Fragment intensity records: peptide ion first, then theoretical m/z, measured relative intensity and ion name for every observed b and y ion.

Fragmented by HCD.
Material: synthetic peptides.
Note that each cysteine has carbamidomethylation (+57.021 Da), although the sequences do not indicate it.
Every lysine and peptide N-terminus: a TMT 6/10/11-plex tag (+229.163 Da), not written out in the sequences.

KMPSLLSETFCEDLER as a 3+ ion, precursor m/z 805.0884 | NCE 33
```text
175.119, 63% y1
294.218, 14% b1^2
359.738, 32% b2^2
408.264, 5% b3^2
417.246, 60% y3
451.780, 49% b4^2
508.322, 100% b5^2
532.273, 18% y4
564.864, 100% b6^2
587.428, 16% b1
608.380, 45% b7^2
661.315, 14% y5
672.902, 65% b8^2
718.469, 13% b2
723.426, 43% b9^2
796.960, 19% b10^2
821.346, 31% y6
876.975, 8% b11^2
902.553, 8% b4
941.496, 7% b12^2
968.414, 24% y7
999.010, 38% b13^2
1015.637, 9% b5
1069.462, 32% y8
1120.073, 15% b15^2
1198.505, 17% y9
1285.536, 52% y10
1398.621, 14% y11
```

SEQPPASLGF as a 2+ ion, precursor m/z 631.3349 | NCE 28
```text
166.086, 11% y1
223.108, 19% y2
423.224, 7% y4
446.245, 8% b2
574.303, 100% b3
671.356, 5% b4
688.366, 22% y7
839.446, 25% b6
926.478, 31% b7
1039.562, 5% b8
1096.584, 8% b9
```

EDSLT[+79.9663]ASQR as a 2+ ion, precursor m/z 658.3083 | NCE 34
```text
175.119, 85% y1
303.178, 15% y2
359.213, 24% b1
390.210, 21% y3
461.247, 76% y4
474.240, 100% b2
561.272, 24% b3
674.356, 18% b4
842.377, 5% y7
```

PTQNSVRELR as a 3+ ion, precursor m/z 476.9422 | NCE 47
```text
175.119, 100% y1
288.203, 80% y2
417.246, 20% y3
428.271, 36% b2
506.790, 7% b7^2
551.802, 7% y9^2
556.329, 43% b3
670.372, 14% b4
757.404, 7% b5
856.473, 18% b6
873.490, 5% y7
```

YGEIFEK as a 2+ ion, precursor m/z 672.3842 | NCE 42
```text
376.276, 80% y1
393.234, 40% b1
450.255, 24% b2
505.318, 32% y2
579.298, 100% b3
652.387, 35% y3
692.382, 32% b4
765.471, 14% y4
839.450, 13% b5
894.513, 3% y5
951.535, 15% y6
968.493, 10% b6
```

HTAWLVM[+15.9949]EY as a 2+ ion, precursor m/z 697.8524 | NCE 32
```text
182.081, 7% y1
311.124, 3% y2
363.200, 33% b4^2
367.229, 9% b1
419.742, 51% b5^2
458.159, 21% y3
468.277, 10% b2
469.276, 24% b6^2
539.314, 40% b3
542.794, 12% b7^2
557.228, 3% y4
725.393, 82% b4
838.477, 100% b5
937.546, 61% b6
1084.581, 7% b7
```

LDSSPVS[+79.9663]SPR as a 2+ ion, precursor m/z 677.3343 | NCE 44
```text
175.119, 74% y1
272.172, 47% y2
343.254, 37% b1
359.204, 33% y3
458.281, 95% b2
545.313, 53% b3
632.345, 100% b4
729.398, 4% b5
```

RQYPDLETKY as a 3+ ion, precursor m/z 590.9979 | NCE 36
```text
182.081, 5% y1
193.639, 1% b1^2
257.669, 5% b2^2
339.200, 5% b3^2
386.271, 4% b1
387.727, 2% b4^2
445.240, 100% b5^2
501.782, 4% b6^2
514.330, 2% b2
539.339, 13% y2
566.303, 14% b7^2
616.827, 5% b8^2
640.387, 29% y3
677.393, 3% b3
769.429, 19% y4
882.513, 31% y5
889.473, 14% b5
997.540, 5% y6
1002.557, 3% b6
1094.593, 6% y7
1131.600, 4% b7
1232.647, 2% b8
1257.656, 1% y8
```

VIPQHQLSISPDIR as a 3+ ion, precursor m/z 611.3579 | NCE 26
```text
175.119, 5% y1
288.203, 89% y2
329.239, 3% b1
402.750, 29% b5^2
442.323, 14% b2
466.779, 100% b6^2
500.283, 7% y4
514.790, 4% y9^2
523.321, 44% b7^2
566.837, 21% b8^2
583.320, 16% y10^2
587.315, 17% y5
623.379, 6% b9^2
666.896, 14% b10^2
667.434, 41% b4
695.875, 3% y12^2
700.399, 12% y6
772.935, 51% b12^2
787.431, 44% y7
804.493, 14% b5
829.477, 2% b13^2
900.515, 49% y8
932.552, 1% b6
1028.573, 17% y9
1165.632, 2% y10
```

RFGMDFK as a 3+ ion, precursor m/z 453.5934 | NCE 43
```text
193.639, 17% b1^2
262.176, 3% y2^2
267.173, 3% b2^2
295.684, 12% b3^2
361.204, 8% b4^2
376.276, 100% y1
386.271, 11% b1
418.718, 99% b5^2
492.252, 3% b6^2
523.344, 75% y2
533.340, 3% b2
590.361, 4% b3
638.371, 28% y3
721.402, 7% b4
769.412, 2% y4
826.433, 6% y5
836.429, 23% b5
973.501, 5% y6
```

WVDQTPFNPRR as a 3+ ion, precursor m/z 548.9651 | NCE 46
```text
175.119, 48% y1
214.640, 4% y3^2
271.662, 2% y4^2
345.196, 3% y5^2
393.722, 10% y6^2
416.250, 44% b1
428.273, 7% y3
508.275, 9% y8^2
515.318, 30% b2
542.316, 2% y4
630.345, 100% b3
689.384, 3% y5
758.403, 19% b4
786.437, 10% y6
859.451, 8% b5
1015.543, 1% y8
```

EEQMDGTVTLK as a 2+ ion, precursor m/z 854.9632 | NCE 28
```text
359.213, 42% b1
376.276, 74% y1
488.255, 45% b2
489.360, 26% y2
590.407, 45% y3
616.314, 30% b3
689.476, 14% y4
747.354, 22% b4
790.524, 5% y5
847.545, 87% y6
862.381, 100% b5
919.403, 7% b6
962.572, 16% y7
1020.451, 14% b7
1093.612, 10% y8
1119.519, 12% b8
1220.567, 8% b9
1221.671, 10% y9
1333.651, 8% b10
1350.714, 7% y10
```

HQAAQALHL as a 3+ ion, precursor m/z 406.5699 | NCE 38
```text
132.102, 3% y1
184.118, 16% b1^2
248.147, 68% b2^2
269.161, 58% y2
283.666, 36% b3^2
319.185, 22% b4^2
367.229, 100% b1
382.245, 6% y3
383.214, 21% b5^2
418.732, 4% b6^2
453.282, 4% y4
495.288, 22% b2
566.325, 12% b3
581.341, 1% y5
637.362, 18% b4
652.378, 2% y6
765.421, 6% b5
836.458, 3% b6
```

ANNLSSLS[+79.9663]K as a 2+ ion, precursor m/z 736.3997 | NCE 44
```text
301.207, 66% b1
376.276, 34% y1
415.250, 61% b2
529.293, 100% b3
642.377, 42% b4
729.409, 27% b5
816.441, 16% b6
929.525, 4% b7
```